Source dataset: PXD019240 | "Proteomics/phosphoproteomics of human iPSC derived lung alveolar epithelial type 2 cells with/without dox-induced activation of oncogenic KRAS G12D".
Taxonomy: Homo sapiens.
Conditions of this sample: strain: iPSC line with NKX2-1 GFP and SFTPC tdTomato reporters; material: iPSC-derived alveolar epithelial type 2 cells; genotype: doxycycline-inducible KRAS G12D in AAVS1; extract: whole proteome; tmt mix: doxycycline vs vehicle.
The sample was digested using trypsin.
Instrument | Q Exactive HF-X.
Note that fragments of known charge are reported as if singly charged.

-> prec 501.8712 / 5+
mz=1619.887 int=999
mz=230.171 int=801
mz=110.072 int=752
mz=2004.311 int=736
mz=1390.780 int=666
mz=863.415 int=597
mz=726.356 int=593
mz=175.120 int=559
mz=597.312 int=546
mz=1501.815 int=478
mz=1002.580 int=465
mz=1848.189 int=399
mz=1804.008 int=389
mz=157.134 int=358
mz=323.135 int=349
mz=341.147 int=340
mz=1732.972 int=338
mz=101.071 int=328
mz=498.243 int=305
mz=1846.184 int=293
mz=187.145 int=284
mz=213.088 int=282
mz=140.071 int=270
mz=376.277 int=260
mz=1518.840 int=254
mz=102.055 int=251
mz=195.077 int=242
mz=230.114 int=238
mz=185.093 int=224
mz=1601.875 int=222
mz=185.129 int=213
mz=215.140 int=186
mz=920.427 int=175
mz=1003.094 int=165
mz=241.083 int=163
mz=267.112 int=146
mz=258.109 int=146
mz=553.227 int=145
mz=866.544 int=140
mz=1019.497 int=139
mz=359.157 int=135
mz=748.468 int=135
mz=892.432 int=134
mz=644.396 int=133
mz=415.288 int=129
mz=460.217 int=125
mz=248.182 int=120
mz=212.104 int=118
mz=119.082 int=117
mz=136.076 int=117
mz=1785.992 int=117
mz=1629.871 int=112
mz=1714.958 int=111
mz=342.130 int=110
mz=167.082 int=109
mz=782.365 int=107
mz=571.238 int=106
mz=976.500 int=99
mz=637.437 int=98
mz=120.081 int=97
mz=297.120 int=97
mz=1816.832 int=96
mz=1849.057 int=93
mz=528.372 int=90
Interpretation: ETQETLALTQGK[TMT6plex]LHEVGHER
Match confidence: 99%
Other possibilities: -
PTMs: a TMT 6/10/11-plex tag on K12 | Formula: C104[13C]4H178N31[15N]O36 | Source protein: Liprin-alpha-1 (PPFIA1, Q13136) | Position in protein: 56-75 | Taxon: Homo sapiens
Interpreted peaks:
* 101.071 = imm(Q)
* 102.055 = a1
* 110.072 = imm(H)
* 157.134 = int. LA-CO
* 175.120 = y1
* 185.129 = int. LA
* 187.145 = int. TL-CO
* 212.104 = int. TQ-H2O
* 213.088 = b2-H2O
* 215.140 = int. TL
* 230.114 = int. TQ
* 230.171 = intact tag
* 258.109 = int. QE
* 267.112 = int. HE
* 341.147 = b3-H2O
* 342.130 = b3-NH3
* 359.157 = b3
* 415.288 = int. GK[TMT6plex]
* 498.243 = y4
* 528.372 = int. GK[TMT6plex]L
* 571.238 = b5-H2O
* 597.312 = y5
* 644.396 = int. TQGK[TMT6plex]
* 726.356 = y6
* 863.415 = y7
* 976.500 = y8
* 1390.780 = y10
* 1501.815 = y11-NH3
* 1518.840 = y11
* 1601.875 = y12-H2O
* 1619.887 = y12
* 1714.958 = y13-H2O
* 1732.972 = y13
* 1785.992 = y14-H2O
* 1804.008 = y14